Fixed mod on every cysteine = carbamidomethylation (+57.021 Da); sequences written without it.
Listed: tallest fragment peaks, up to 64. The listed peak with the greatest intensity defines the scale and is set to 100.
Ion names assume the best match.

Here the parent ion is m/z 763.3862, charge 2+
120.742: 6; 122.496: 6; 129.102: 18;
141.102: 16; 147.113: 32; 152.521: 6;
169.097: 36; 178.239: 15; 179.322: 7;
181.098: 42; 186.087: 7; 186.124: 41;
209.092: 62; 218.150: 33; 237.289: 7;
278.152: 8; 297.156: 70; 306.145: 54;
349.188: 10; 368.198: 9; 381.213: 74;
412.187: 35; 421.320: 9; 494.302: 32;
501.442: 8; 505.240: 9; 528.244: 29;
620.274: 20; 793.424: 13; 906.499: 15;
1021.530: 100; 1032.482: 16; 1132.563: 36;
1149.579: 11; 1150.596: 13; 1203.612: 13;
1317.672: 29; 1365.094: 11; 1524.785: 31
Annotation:
y(1)-H2O 129.102
PA-CO internal 141.102
y(1) 147.113
PA internal 169.097
a(2) 181.098
NA internal 186.087
b(2) 209.092
y(2) 218.150
a(3) 278.152
PAQ internal 297.156
b(3) 306.145
y(3) 381.213
y(4) 494.302
b(5) 505.240
b(6) 620.274
y(7) 793.424
y(8) 906.499
y(9) 1021.530
b(10) 1032.482
y(10)-NH3 1132.563
y(10) 1149.579
y(11)-NH3 1203.612
y(12) 1317.672
Call: [-17.0265]-QPPAQDLNNAIYAK
Chance of being right: 0.99
Chemical formula: C68H104N18O22
Calculated monoisotopic mass: 1524.7573 Da
Intensity explained: 76%
Bonds covered: 10 of 13
Protein match: Protein lingerer-like (LOC113503108, A0A7E5WKS7)

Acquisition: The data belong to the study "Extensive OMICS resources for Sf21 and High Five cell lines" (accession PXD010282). Species in the dataset: Spodoptera frugiperda and Trichoplusia ni. Sample conditions: strain: High Five; material: cells; extract: tryptic peptides, high pH reversed-phase prefractionated; method: MaxQuant Andromeda peak list, HCD FTMS. The proteins were cleaved with trypsin. Note that fragments of known charge are reported as if singly charged.